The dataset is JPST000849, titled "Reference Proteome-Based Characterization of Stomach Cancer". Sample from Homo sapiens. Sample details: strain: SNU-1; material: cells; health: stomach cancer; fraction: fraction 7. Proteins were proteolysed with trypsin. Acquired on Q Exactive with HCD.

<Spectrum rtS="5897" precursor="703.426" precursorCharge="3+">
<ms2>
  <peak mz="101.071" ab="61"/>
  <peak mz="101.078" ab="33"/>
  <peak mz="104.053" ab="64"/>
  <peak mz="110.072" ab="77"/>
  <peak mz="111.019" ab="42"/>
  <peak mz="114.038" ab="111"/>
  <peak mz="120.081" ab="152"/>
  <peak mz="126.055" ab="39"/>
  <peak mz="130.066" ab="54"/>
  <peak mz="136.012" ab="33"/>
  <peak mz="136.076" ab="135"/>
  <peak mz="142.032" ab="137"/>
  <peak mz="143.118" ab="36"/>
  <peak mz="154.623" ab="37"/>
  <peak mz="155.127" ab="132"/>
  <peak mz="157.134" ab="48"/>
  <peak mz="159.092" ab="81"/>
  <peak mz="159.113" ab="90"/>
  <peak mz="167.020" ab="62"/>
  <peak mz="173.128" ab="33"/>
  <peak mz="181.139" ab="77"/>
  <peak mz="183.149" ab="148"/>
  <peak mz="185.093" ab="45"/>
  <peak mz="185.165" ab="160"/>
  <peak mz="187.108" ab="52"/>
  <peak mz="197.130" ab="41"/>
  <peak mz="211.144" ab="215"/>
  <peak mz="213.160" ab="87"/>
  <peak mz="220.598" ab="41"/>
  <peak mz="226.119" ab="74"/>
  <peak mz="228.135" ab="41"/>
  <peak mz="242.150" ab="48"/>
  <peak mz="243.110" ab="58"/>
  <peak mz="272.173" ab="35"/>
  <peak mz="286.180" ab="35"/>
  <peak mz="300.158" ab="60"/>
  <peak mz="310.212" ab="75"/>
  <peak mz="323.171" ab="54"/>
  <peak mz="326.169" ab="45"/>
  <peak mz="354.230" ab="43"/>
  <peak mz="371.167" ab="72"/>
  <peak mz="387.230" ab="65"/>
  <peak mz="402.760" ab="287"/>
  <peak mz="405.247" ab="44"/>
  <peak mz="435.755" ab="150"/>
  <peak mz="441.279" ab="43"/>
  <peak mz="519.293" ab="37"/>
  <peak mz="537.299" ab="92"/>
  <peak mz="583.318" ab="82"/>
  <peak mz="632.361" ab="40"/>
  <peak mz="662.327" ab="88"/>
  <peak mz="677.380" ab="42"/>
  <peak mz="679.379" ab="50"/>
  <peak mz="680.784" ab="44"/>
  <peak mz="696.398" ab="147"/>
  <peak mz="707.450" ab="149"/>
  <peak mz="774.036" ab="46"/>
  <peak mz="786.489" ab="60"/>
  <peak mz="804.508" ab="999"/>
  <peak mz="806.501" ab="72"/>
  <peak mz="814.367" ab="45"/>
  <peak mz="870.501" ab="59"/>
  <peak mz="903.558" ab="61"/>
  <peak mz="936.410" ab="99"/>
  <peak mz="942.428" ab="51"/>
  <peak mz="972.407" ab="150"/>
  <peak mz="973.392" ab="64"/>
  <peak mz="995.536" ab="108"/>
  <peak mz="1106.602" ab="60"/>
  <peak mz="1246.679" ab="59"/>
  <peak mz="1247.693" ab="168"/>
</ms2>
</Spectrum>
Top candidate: LVNQQLLADPLVPPQLTIK(+8)
Posterior probability: 90%
Molecular formula: C91[13C]6H166N22[15N]2O27
Monoisotopic mass: 2107.2496 Da
Intensity explained: 43%
Cleavages seen: 8 of 18
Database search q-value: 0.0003
Measured neutral mass: 2107.256 Da
Matched peaks: 101.071 Imm-Q, 155.127 y1, 185.165 a2, 213.160 b2, 310.212 int PLV, 323.171 int PPQ, 326.169 int DPL, 354.230 y6++, 371.167 int NQQ, 402.760 y7++, 537.299 int PPQLT, 583.318 b5, 679.379 b6-NH3, 696.398 b6, 707.450 y6, 786.489 y7-H2O, 804.508 y7, 903.558 y8, 995.536 b9